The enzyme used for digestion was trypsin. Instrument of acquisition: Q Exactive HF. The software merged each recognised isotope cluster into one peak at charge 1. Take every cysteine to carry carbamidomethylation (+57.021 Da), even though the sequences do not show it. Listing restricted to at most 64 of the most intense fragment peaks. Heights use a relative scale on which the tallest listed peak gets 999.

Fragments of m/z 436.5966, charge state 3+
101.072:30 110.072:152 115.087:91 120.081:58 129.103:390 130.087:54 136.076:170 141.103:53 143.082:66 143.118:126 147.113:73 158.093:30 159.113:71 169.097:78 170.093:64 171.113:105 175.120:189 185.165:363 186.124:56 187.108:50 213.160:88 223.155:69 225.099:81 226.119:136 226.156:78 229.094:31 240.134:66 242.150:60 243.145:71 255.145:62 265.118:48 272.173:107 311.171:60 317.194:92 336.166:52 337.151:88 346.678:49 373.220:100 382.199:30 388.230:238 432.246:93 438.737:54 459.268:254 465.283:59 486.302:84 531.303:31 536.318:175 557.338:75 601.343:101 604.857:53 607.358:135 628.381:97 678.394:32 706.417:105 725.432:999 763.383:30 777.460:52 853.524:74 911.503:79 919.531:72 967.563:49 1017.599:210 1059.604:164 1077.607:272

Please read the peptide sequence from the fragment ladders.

A neutral mass of 1306.768 Da follows from the precursor at m/z 436.5966 with charge 3+.

We read the y series from the C-terminus, starting from water plus a proton (19.018):
y1 175.120: +156.102 = R
y2 272.173: +97.053 = P
y3 373.220: +101.047 = T
y4 486.302: +113.082 = L/I
y5 557.338: +71.036 = A
y6 628.381: +71.043 = A
y7 725.432: +97.051 = P
y8 853.524: +128.092 = K
y9 967.563: +114.039 = N
MH+ minus the last y ion: 340.21 = a stretch of undetermined residues

Reading, N- to C-terminus: [340.21 Da]NKPAALTPR (unresolved stretches are given as masses). I and L are not distinguished.

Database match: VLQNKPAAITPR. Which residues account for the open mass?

340.21: VLQ, 340.211 by calculation
Peptide mass: 1306.772 Da (calculated).

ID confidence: 0.99
Peak assignments:
  725.432 y7
  185.165 a2
  1077.607 y10-18
  175.120 y1
  272.173 y2
  373.220 y3
  628.381 y6
  213.160 b2
  486.302 y4
  557.338 y5
  853.524 y8
  240.134 int PAA
  255.145 y2-17
  604.857 y11^2
  967.563 y9
  158.093 y1-17
  101.072 Imm-Q